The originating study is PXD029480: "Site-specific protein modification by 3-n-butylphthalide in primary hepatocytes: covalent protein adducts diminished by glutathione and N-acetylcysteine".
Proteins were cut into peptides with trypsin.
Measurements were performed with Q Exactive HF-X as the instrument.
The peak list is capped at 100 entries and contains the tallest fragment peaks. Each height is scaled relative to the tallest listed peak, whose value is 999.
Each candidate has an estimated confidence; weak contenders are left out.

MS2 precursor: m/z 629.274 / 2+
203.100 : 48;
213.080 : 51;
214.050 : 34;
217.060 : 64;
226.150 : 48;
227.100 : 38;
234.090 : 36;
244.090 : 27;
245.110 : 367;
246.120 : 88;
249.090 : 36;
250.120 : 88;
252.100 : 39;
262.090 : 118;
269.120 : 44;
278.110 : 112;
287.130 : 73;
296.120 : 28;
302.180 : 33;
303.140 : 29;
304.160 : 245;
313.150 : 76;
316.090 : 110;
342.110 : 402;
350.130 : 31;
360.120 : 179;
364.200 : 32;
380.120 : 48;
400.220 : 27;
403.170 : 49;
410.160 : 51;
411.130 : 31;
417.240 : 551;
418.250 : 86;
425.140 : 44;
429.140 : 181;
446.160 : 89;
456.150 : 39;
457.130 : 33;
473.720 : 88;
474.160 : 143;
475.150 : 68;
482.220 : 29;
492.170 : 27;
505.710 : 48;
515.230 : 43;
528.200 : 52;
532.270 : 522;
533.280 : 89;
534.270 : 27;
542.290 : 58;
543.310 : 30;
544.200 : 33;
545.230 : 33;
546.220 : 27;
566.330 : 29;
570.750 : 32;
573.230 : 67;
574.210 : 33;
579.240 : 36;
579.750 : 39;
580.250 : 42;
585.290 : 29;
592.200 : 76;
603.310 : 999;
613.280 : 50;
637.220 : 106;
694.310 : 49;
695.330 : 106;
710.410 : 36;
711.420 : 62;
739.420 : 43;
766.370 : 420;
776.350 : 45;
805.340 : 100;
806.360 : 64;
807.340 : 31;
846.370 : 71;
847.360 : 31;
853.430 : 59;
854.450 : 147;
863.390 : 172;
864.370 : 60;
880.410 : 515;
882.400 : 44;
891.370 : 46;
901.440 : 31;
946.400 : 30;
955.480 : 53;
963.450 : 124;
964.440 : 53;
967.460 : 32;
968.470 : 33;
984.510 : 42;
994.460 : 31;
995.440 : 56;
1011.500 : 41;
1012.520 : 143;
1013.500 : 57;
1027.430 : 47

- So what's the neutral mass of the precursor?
  The expression (m/z − 1.00728) × 2 evaluates to 1256.533 Da.

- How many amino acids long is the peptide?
  Residues: 10.

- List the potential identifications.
  ETM[+15.9949]NYADIER
Conf.: 0.99

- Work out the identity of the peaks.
  y5	603.31
y3	417.24
y4	532.27
y7	880.41
y6	766.37
y2	304.16
b3-18	360.12
y7-17	863.39
b4-18	474.16
y8-64	963.45
internal-NY	278.11
b5-18	637.22
y2-17	287.13
b4-17	475.15
a2	203.10
y8-17^2+	505.71
internal-TM[+15.9949]	249.09
internal-YAD	350.13
y5-18	585.29
b4	492.17
y3-17	400.22